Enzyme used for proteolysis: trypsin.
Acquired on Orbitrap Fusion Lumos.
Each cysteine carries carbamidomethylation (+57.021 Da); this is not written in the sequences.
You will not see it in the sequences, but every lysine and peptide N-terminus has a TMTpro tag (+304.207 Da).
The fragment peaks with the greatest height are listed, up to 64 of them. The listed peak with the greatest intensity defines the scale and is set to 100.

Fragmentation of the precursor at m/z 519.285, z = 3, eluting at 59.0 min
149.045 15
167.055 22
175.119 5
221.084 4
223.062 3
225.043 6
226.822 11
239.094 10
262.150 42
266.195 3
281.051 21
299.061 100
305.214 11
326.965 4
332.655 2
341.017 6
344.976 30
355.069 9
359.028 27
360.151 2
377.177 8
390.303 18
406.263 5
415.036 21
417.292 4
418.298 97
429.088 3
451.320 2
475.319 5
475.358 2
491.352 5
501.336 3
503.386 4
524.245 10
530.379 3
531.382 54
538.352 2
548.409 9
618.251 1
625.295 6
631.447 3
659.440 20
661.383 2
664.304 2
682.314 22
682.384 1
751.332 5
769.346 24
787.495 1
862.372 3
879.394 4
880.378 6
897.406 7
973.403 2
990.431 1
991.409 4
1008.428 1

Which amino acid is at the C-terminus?
R (arginine).

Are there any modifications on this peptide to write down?
No modifications to list.

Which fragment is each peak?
{"175.119": "y1 +R", "262.150": "y2 +S", "377.177": "y3 +D", "524.245": "y4 +F", "625.295": "y5 +T", "682.314": "y6 +G", "769.346": "y7 +S", "897.406": "y8 +Q", "418.298": "b1 +L", "531.382": "b2 +L", "659.440": "b3 +Q", "787.495": "b4 +Q", "360.151": "y3-17", "664.304": "y6-18", "332.655": "y6-18^2", "751.332": "y7-18", "879.394": "y8-18", "880.378": "y8-17", "1008.428": "y9-17", "390.303": "a1", "503.386": "a2", "631.447": "a3", "305.214": "whole tag"}

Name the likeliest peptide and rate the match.
LLQQSGTFDSR
Match confidence: almost certain

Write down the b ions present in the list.
b1, b2, b3 and b4.

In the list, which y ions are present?
y1, y2, y3, y4, y5, y6, y7 and y8.